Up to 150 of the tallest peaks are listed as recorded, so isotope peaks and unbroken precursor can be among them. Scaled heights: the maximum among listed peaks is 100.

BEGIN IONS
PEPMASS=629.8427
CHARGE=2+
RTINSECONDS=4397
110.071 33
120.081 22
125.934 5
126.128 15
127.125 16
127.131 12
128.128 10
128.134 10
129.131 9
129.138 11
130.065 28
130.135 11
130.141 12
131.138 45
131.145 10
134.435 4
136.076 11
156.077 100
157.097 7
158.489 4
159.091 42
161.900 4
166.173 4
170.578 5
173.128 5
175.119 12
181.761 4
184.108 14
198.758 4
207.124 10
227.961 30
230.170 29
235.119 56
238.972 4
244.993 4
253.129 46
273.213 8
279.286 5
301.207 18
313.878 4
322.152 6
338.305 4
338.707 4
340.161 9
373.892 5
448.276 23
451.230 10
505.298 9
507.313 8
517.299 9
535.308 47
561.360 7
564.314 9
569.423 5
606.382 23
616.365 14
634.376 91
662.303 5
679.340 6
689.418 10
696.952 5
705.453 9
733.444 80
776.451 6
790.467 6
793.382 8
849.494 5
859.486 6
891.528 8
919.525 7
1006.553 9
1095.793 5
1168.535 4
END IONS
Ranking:
1. (+229.16)-AFSVVWSPH (confidence 99%)
PTMs: a TMT 6/10/11-plex tag on the N-terminus | Chemical formula: C58[13C]4H88N13[15N]O14 | Error: -0.0 ppm | Intensity explained: 75% | Bond coverage: 8 of 8 | Source protein: Protein rolling stone (rost, O44252) | Location: 262-270 | Protein's organism: Drosophila melanogaster | Neutral mass: 1257.671 Da | Peptide ends: one end was not made by the enzyme | Residues whose order the peaks leave open: none
Labelled peaks:
imm. H	110.071
imm. F	120.081
reporter ion	126.128
reporter ion	127.125
reporter ion	127.131
reporter ion	128.128
reporter ion	128.134
reporter ion	129.131
reporter ion	129.138
reporter ion	130.135
reporter ion	130.141
reporter ion	131.138
reporter ion	131.145
y1	156.077
imm. W	159.091
whole tag	230.170
y2-H2O	235.119
y2	253.129
a1	273.213
b1	301.207
y3-H2O	322.152
y3	340.161
b2	448.276
a3	507.313
b3-H2O	517.299
b3	535.308
a4	606.382
b4-H2O	616.365
b4	634.376
a5	705.453
b5	733.444
a6	891.528
b6	919.525
b7	1006.553

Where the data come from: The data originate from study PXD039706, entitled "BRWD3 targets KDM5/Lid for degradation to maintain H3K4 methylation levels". This sample is of Drosophila melanogaster origin. Recorded for this sample: material: embryos; time: 18-24 h after egg laying; extract: anti-HA immunoprecipitation; mixed conditions: BRWD3-HA IP and Oregon-R control IP, 3 replicates each. Protease for the digest: trypsin. Instrument: Orbitrap Fusion (fragmentation by HCD).